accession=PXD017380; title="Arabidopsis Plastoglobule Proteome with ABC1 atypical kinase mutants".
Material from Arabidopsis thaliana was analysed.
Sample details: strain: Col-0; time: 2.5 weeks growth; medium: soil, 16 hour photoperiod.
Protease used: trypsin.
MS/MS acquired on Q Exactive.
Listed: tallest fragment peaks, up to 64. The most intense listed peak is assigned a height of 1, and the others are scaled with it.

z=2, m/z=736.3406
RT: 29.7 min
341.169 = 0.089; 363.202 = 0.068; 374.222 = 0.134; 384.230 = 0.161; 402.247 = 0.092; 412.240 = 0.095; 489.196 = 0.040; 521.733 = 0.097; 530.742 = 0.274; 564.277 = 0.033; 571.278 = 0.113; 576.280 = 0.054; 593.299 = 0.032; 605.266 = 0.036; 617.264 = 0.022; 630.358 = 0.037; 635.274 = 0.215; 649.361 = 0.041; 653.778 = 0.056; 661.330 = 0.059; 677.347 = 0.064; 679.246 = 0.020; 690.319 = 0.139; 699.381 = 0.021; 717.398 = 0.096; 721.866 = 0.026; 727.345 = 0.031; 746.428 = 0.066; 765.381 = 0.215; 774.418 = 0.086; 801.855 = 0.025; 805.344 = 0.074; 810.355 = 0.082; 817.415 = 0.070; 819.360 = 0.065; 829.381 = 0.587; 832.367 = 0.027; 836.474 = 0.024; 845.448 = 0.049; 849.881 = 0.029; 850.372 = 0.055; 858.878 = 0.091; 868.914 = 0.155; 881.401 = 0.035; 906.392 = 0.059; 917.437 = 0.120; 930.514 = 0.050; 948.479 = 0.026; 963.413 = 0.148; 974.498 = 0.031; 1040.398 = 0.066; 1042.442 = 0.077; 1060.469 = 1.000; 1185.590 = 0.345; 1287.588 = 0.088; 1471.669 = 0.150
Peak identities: y10 1060.469; y10(2+) 530.742; y9 963.413; y6 690.319; y3 374.222; y10-H2O(2+) 521.733; y13 1287.588; y10-H2O 1042.442; y7 805.344; y8 906.392; y5 576.280; precursor-H2O(2+) 727.345
Sequences that fit: {"PSGGLPGTDNSDQAR": "very high, 99%"}
Precursor error: -2.2 ppm; Observed mass: 1470.667 Da